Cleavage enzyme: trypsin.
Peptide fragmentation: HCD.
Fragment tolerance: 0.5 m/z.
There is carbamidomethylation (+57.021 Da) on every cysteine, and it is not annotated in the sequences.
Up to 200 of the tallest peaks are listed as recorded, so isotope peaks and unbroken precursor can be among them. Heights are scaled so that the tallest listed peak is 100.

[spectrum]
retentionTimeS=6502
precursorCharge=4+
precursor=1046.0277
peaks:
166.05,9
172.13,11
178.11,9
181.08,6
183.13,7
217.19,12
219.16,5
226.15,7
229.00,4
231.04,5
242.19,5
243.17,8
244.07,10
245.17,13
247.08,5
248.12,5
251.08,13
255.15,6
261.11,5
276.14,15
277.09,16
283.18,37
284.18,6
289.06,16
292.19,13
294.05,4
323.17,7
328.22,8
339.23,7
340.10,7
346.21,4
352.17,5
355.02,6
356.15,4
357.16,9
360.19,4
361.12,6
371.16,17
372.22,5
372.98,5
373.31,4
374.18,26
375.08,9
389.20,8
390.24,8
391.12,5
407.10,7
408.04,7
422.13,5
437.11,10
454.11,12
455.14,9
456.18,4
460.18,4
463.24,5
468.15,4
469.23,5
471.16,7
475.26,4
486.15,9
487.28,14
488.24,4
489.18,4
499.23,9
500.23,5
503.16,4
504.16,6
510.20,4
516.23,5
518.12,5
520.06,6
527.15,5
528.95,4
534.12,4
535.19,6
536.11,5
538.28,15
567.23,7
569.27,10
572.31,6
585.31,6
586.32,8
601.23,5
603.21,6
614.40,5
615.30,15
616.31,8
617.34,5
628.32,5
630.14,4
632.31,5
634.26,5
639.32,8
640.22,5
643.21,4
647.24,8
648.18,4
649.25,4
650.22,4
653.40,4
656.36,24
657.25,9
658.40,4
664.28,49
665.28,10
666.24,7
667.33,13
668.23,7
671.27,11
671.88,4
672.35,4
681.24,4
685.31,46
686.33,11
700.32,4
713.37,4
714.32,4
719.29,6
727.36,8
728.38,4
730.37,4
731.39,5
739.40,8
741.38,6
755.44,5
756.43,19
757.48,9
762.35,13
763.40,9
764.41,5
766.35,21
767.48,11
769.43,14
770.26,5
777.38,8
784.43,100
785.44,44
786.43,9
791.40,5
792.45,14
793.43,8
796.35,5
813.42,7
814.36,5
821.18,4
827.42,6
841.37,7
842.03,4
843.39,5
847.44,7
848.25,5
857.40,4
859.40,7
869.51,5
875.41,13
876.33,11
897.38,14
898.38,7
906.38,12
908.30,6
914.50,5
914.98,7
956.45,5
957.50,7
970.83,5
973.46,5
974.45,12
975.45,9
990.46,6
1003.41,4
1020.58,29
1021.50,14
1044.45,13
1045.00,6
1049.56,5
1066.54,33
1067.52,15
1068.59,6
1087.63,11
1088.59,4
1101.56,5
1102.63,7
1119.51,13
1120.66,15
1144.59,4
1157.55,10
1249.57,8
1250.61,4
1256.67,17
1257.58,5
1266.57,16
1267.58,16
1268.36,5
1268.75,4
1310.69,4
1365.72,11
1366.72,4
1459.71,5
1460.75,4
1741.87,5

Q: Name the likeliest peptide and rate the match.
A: LHTDAFVPGQPFELQFLVLENEYQVFVNNKPICQF (secure, 99%)

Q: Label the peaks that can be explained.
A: {"166.05": "y1", "251.08": "b2", "276.14": "y2-H2O", "277.09": "y2-NH3", "352.17": "b3", "454.11": "y3", "538.28": "b5", "567.23": "y4", "664.28": "y5", "665.28": "y5 13C", "667.33": "b6-H2O", "668.23": "b6-H2O 13C", "685.31": "b6", "686.33": "b6 13C", "756.43": "a7", "766.35": "b7-H2O", "767.48": "b7-H2O 13C", "784.43": "b7", "785.44": "b7 13C", "792.45": "y6", "793.43": "y6 13C", "906.38": "y7", "1020.58": "y8 or b18²⁺", "1049.56": "b10-NH3", "1066.54": "b10", "1067.52": "b10 13C", "1119.51": "y9", "1249.57": "y10-NH3", "1250.61": "y10-NH3 13C", "1266.57": "y10", "1310.69": "b12", "1365.72": "y11", "1366.72": "y11 13C"}

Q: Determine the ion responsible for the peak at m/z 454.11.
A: Peak at m/z 454.11, assigned y3: the last 3 residues (CQF), charge 1+.